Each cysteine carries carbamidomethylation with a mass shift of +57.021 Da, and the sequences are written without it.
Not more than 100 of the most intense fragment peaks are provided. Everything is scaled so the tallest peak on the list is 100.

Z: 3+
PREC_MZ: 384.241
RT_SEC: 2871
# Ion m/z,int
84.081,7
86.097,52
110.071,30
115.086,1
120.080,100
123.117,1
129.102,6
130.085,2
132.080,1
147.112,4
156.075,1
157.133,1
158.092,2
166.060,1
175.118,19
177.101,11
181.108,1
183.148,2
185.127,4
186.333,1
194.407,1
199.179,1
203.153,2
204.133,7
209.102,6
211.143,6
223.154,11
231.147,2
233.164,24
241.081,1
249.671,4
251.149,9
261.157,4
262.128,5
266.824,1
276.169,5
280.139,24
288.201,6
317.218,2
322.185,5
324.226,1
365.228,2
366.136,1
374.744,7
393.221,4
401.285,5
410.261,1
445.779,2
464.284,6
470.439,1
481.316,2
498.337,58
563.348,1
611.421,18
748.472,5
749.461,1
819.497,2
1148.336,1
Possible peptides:
#1 FLAAHLPLIR (secure, 99%)
Intensity explained: 84%; Bond coverage: 8 of 9; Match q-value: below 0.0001; Source protein: Conserved oligomeric Golgi complex subunit 1 (PHATRDRAFT_47184, B7G2S4); Position in protein: 496-505; Observed mass: 1149.701 Da
Fragment matches: 175.118 (y(1)), 288.201 (y(2)), 401.285 (y(3)), 498.337 (y(4)), 249.671 (y(4)++), 611.421 (y(5)), 748.472 (y(6)), 374.744 (y(6)++), 410.261 (y(7)++), 445.779 (y(8)++), 261.157 (b(2)), 158.092 (y(1)-NH3), 481.316 (y(4)-NH3), 233.164 (a(2)), 157.133 (int(LA-CO)), 181.108 (int(AH-CO)), 183.148 (int(LP-CO)), 185.127 (int(LA)), 209.102 (int(AH)), 211.143 (int(LP)), 223.154 (int(HL-CO)), 251.149 (int(HL)), 280.139 (int(AAH)), 322.185 (int(AHL)), 324.226 (int(LPL)), 393.221 (int(LAAH)), 86.097 (imm(L/I)), 110.071 (imm(H)), 120.080 (imm(F))

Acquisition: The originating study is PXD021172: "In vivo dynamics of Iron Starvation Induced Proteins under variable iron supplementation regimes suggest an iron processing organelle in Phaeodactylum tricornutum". This one is from Phaeodactylum tricornutum. Sample details: material: cells. Enzymatic digestion was performed using trypsin. Analysis was carried out on Q Exactive Plus.